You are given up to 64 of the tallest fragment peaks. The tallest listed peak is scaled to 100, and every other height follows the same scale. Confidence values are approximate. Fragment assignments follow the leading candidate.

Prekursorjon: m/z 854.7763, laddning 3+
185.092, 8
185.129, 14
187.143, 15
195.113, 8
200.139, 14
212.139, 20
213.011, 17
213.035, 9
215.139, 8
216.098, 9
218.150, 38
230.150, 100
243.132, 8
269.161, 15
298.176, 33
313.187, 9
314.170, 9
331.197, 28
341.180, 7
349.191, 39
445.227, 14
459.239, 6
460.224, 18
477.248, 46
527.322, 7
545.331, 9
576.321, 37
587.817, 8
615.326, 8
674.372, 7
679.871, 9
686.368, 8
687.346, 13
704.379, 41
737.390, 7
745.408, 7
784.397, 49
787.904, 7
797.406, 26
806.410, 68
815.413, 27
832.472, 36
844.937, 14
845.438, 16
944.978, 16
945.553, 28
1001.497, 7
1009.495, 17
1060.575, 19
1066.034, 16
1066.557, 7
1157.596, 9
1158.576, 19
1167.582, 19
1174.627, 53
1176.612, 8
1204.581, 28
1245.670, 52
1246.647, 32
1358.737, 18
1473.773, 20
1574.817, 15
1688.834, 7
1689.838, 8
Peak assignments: {"218.150": "y2 +AK", "349.191": "y3 +M", "477.248": "y4 +Q", "576.321": "y5 +V", "704.379": "y6 +Q", "832.472": "y7 +K", "945.553": "y8 +L", "1060.575": "y9 +D", "1174.627": "y10 +N", "587.817": "y10 2+", "1245.670": "y11 +A", "1358.737": "y12 +L", "679.871": "y12 2+", "1473.773": "y13 +D", "737.390": "y13 2+", "1574.817": "y14 +T", "787.904": "y14 2+", "844.937": "y15 2+ +N", "944.978": "y17 2+ +AE", "1009.495": "y18 2+ +E", "1066.034": "y19 2+ +L", "230.150": "b2 +TK", "331.197": "b3 +T", "545.331": "b5 +TL", "674.372": "b6 +E", "745.408": "b7 +A", "1204.581": "b11", "200.139": "y2-H2O", "459.239": "y4-H2O", "460.224": "y4-NH3", "687.346": "y6-NH3", "1157.596": "y10-NH3", "1158.576": "y21-NH3 2+", "212.139": "b2-H2O", "313.187": "b3-H2O", "314.170": "b3-NH3", "527.322": "b5-H2O", "185.129": "internal LA", "187.143": "internal TL-CO", "215.139": "internal TL", "216.098": "internal NT", "243.132": "internal LE", "445.227": "internal TTLE", "845.438": "y15 2+ 13C"}
Peptide matches:
1. TKTTLEAENTDLANDLKQVQMAK, 0.99
PTMs: none
Mass error: +2.5 ppm

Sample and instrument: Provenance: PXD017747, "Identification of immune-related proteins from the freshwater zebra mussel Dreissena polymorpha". The sample derives from Dreissena polymorpha. Proteins were subjected to digestion with trypsin. Which instrument? Q Exactive HF.